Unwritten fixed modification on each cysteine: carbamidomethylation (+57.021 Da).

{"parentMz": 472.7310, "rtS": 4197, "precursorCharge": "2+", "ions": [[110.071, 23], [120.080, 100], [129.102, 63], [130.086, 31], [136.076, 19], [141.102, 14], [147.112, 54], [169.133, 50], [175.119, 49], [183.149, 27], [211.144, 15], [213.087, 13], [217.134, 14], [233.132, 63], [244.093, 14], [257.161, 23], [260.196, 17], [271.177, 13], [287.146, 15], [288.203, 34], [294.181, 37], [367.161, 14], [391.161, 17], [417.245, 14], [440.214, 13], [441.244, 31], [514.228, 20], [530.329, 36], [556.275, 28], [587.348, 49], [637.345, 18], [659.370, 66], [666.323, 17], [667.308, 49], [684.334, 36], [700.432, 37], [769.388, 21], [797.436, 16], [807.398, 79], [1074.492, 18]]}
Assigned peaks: Imm-F at 120.080; y1-H2O at 129.102; y1-NH3 at 130.086; y1 at 147.112; a2 at 233.132; y2 at 294.181; int QDF at 391.161; b4-CH4SO at 440.214; y3 at 441.244; y4 at 556.275; y5-H2O at 666.323; y5-NH3 at 667.308; y5 at 684.334
Top hit: M(ox)IQDFFK, confident, 99%
Precursor error: +0.1 ppm; Share of listed intensity explained: 43%; Bond coverage: 5 of 6; Neutral mass: 943.447 Da; Order taken from the database: M1-I2

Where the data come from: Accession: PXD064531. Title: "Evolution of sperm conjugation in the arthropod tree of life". Sample details: organism: Cuerna striata; material: spermatostyles (pooled from several males); extract: SDS-PAGE gel slice, in-gel tryptic digest; fraction: gel slice 3. enzyme=trypsin. Spectrometer: Orbitrap Fusion Lumos.